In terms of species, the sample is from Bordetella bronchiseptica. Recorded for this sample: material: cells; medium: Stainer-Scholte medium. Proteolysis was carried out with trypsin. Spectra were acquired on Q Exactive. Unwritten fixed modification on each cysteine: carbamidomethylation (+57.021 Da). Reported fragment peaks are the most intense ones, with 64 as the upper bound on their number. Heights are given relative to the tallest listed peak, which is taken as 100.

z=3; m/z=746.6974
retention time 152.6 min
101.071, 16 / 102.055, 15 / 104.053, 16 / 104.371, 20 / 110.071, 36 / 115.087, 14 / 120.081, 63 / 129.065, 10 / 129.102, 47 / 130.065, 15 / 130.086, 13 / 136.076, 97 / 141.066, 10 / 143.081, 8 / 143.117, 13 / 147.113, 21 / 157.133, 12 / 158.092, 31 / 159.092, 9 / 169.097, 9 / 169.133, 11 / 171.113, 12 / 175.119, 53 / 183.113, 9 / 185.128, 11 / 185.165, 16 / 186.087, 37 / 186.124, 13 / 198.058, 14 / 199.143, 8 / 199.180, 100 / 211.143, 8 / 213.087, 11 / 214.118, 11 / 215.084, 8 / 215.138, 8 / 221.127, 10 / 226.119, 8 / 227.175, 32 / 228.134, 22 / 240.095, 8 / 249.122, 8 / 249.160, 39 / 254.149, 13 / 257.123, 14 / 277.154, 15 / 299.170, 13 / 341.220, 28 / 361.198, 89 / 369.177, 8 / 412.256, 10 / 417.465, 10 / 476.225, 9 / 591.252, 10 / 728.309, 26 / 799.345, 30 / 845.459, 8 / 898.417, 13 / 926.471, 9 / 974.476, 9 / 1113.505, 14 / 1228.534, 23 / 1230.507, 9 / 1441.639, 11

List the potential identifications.
LINAAGSGLNVDSQVAHDDWR 90%

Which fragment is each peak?
Imm-Q 101.071 | Imm-H 110.071 | internal AA-CO 115.087 | internal AG 129.065 | internal AA 143.081 | internal GL-CO 143.117 | y1-NH3+ 158.092 | Imm-W 159.092 | internal GL 171.113 | y1+ 175.119 | internal NA 186.087 | internal NV-CO 186.124 | a2+ 199.180 | internal NV 214.118 | b2+ 227.175 | internal IN 228.134 | internal NAA 257.123 | internal INA 299.170 | b3+ 341.220 | y2+ 361.198 | b4+ 412.256 | y3+ 476.225 | y4+ 591.252 | y5+ 728.309 | y6+ 799.345 | y7+ 898.417 | y9+ 1113.505 | y10+ 1228.534 | y12+ 1441.639

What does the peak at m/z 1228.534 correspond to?
Peak at m/z 1228.534, assigned y10+: the last 10 residues (DSQVAHDDWR), charge 1+.